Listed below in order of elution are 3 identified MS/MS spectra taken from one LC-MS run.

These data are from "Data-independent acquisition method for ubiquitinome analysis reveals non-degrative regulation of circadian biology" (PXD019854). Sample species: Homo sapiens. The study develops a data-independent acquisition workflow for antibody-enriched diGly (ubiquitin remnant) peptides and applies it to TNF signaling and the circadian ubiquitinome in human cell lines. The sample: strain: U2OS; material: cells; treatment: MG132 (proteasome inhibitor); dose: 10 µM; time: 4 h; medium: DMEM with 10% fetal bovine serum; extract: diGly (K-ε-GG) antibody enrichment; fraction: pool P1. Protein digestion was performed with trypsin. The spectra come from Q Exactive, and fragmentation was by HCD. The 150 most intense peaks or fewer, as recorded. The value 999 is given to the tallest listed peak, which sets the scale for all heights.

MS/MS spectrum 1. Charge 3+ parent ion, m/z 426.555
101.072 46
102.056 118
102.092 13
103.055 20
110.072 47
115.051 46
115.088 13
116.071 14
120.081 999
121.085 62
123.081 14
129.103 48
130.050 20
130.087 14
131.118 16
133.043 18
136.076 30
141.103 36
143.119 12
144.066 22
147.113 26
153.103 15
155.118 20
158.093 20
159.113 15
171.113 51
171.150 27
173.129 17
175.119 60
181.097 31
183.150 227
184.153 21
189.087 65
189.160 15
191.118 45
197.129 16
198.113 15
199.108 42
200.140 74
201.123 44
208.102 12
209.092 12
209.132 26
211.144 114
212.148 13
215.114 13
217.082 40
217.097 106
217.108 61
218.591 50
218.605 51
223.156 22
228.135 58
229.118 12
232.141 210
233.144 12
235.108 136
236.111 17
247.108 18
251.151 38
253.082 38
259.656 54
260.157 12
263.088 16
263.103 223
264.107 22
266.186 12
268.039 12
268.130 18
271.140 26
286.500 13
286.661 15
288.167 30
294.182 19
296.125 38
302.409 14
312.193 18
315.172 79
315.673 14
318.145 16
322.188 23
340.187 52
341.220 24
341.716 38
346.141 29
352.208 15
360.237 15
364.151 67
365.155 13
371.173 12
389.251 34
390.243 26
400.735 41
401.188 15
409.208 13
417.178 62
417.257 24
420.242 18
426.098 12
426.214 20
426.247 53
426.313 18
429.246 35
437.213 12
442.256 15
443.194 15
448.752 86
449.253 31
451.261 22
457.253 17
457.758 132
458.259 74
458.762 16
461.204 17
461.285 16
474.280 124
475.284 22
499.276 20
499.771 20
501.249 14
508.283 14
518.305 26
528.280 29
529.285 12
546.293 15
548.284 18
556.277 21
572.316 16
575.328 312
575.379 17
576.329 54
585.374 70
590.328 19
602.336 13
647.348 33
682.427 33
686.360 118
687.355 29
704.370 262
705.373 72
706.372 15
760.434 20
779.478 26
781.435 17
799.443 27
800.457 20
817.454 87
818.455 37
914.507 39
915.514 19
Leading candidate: FDTPLETK[GG]GR (confidence 0.99)
Ion assignments: 102.056 imm(E); 120.081 imm(F); 121.085 imm(F) isotope; 158.093 y(1)-NH3; 171.113 internal TP-CO; 175.119 y(1); 181.097 internal TP-H2O; 183.150 internal PL-CO; 184.153 internal PL-CO isotope; 189.087 internal DT-CO; 199.108 internal TP; 211.144 internal PL; 212.148 internal PL isotope; 215.114 y(2)-NH3; 217.082 internal DT; 232.141 y(2); 233.144 y(2) isotope; 235.108 a(2); 236.111 a(2) isotope; 263.103 b(2); 264.107 b(2) isotope; 288.167 y(4)^2+; 294.182 internal TPL-H2O; 312.193 internal TPL; 340.187 internal PLE; 346.141 b(3)-H2O; 364.151 b(3); 365.155 b(3) isotope; 443.194 b(4)-H2O; 448.752 y(7)-H2O^2+; 449.253 y(7)-H2O^2+ isotope; 457.253 y(3)-NH3; 457.758 y(7)^2+; 458.259 y(7)^2+ isotope; 458.762 y(7)^2+ 2nd isotope; 461.204 b(4); 474.280 y(3); 475.284 y(3) isotope; 499.276 y(8)-H2O^2+; 499.771 y(8)-NH3^2+; 508.283 y(8)^2+; 556.277 b(5)-H2O; 575.328 y(4); 576.329 y(4) isotope; 686.360 y(5)-H2O; 704.370 y(5); 705.373 y(5) isotope; 706.372 y(5) 2nd isotope; 799.443 y(6)-H2O; 817.454 y(6); 818.455 y(6) isotope; 914.507 y(7); 915.514 y(7) isotope

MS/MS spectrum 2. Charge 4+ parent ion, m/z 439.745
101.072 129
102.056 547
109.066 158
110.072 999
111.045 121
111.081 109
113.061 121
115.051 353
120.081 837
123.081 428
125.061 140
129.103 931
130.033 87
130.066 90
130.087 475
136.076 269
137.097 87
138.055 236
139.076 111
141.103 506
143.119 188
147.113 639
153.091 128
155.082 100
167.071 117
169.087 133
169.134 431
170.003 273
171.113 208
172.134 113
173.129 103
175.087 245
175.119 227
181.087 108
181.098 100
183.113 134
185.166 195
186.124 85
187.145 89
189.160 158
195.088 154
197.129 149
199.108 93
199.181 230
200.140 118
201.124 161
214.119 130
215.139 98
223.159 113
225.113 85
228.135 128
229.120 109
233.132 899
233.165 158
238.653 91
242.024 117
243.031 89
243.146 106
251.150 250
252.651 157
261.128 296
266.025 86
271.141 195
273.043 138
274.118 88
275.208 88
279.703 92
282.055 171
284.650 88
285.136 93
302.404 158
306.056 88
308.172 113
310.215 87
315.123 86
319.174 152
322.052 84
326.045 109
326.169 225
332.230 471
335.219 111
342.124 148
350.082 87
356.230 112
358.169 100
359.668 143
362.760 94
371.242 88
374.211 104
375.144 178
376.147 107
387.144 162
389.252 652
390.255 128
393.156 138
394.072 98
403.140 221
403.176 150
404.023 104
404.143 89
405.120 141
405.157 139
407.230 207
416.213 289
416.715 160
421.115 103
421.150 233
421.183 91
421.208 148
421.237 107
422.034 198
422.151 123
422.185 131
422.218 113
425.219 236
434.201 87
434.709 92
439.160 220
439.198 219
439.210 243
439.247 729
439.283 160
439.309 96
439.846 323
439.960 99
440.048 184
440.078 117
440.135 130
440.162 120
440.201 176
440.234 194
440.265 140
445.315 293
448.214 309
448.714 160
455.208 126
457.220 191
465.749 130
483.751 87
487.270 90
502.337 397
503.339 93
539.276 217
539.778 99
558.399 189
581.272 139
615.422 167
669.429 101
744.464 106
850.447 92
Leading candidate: M[Oxidation]LLGHM[Oxidation]PTVELLK[GG]K (confidence 0.99)
Ion assignments: 102.056 imm(E); 110.072 imm(H); 129.103 y(1)-H2O; 130.087 y(1)-NH3; 147.113 y(1); 197.129 b(2)-CH4SO; 233.132 a(2); 261.128 b(2); 284.650 b(5)^2+; 308.172 internal LGH; 310.215 b(3)-CH4SO; 342.124 internal GHM[Oxidation]; 358.169 b(6)^2+; 371.242 y(2)-H2O; 374.211 b(3); 389.252 y(2); 390.255 y(2) isotope; 448.214 b(8)-H2O^2+; 448.714 b(8)-H2O^2+ isotope; 455.208 internal LGHM[Oxidation]; 457.220 b(8)^2+; 502.337 y(3); 503.339 y(3) isotope; 615.422 y(4); 744.464 y(5)

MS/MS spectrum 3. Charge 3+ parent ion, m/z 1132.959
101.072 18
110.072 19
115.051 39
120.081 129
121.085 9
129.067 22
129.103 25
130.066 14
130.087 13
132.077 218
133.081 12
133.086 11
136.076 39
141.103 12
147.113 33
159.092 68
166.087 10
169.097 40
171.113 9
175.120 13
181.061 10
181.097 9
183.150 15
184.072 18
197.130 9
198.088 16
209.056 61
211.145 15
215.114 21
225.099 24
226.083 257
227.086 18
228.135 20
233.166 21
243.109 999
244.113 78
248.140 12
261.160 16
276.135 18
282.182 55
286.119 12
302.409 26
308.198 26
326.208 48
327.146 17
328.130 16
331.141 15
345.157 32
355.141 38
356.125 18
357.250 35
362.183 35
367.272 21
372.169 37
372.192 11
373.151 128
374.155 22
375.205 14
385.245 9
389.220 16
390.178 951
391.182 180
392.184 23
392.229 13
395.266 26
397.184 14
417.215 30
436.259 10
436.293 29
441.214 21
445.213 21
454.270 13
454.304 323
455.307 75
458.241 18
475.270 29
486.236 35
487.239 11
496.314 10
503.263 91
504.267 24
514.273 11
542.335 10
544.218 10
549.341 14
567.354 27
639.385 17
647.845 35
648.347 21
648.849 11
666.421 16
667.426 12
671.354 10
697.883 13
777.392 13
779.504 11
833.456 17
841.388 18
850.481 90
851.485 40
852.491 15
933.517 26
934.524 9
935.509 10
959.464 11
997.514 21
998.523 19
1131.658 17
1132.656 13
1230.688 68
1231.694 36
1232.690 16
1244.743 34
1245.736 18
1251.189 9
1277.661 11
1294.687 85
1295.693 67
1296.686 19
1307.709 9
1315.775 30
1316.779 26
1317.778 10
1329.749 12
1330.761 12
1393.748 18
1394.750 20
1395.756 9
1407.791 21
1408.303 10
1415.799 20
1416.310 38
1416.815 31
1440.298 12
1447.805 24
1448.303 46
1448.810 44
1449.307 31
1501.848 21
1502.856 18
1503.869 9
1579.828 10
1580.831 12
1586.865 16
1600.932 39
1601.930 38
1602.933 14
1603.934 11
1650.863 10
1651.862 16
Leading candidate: NQFLPALITAVLTNHLAWVPTVM[Oxidation]PNGQPPIK (confidence 0.90)
Ion assignments: 101.072 imm(Q); 110.072 imm(H); 120.081 imm(F); 121.085 imm(F) isotope; 129.103 y(1)-H2O; 130.087 y(1)-NH3; 141.103 internal PA-CO; 147.113 y(1); 159.092 imm(W); 169.097 internal PA; 171.113 internal AV; 183.150 internal LP-CO; 197.130 internal VP; 211.145 internal LP; 215.114 a(2); 225.099 b(2)-H2O; 226.083 b(2)-NH3; 227.086 b(2)-NH3 isotope; 233.166 internal FL-CO; 243.109 b(2); 244.113 b(2) isotope; 248.140 internal QF-CO; 261.160 internal FL; 276.135 internal QF; 282.182 internal LPA; 308.198 internal PPI; 357.250 y(3); 362.183 a(3); 372.169 b(3)-H2O; 373.151 b(3)-NH3; 374.155 b(3)-NH3 isotope; 385.245 internal ITAV; 389.220 internal QFL; 390.178 b(3); 391.182 b(3) isotope; 392.184 b(3) 2nd isotope; 395.266 internal LPAL; 397.184 internal PNGQ; 436.259 internal QPPI; 436.293 y(4)-H2O; 445.213 internal PTVM[Oxidation]; 454.304 y(4); 455.307 y(4) isotope; 475.270 a(4); 486.236 b(4)-NH3; 487.239 b(4)-NH3 isotope; 496.314 internal PALIT; 503.263 b(4); 504.267 b(4) isotope; 567.354 internal PALITA; 639.385 y(6); 647.845 y(12)^2+; 648.347 y(12)^2+ isotope; 648.849 y(12)^2+ 2nd isotope; 671.354 b(6); 833.456 y(8)-NH3; 850.481 y(8); 851.485 y(8) isotope; 852.491 y(8) 2nd isotope; 933.517 y(9)-CH4SO; 934.524 y(9)-CH4SO isotope; 997.514 y(9); 998.523 y(9) isotope; 1230.688 y(12)-CH4SO; 1231.694 y(12)-CH4SO isotope; 1232.690 y(12)-CH4SO 2nd isotope; 1277.661 y(12)-NH3; 1294.687 y(12); 1295.693 y(12) isotope; 1296.686 y(12) 2nd isotope; 1329.749 y(13)-CH4SO; 1330.761 y(13)-CH4SO isotope; 1393.748 y(13); 1394.750 y(13) isotope; 1395.756 y(13) 2nd isotope; 1415.799 y(27)-CH4SO^2+; 1416.310 y(27)-CH4SO^2+ isotope; 1416.815 y(27)-CH4SO^2+ 2nd isotope; 1447.805 y(27)^2+; 1448.303 y(27)^2+ isotope; 1448.810 y(27)^2+ 2nd isotope; 1449.307 y(27)^2+ 3rd isotope; 1579.828 y(14); 1580.831 y(14) isotope; 1586.865 y(15)-CH4SO; 1650.863 y(15); 1651.862 y(15) isotope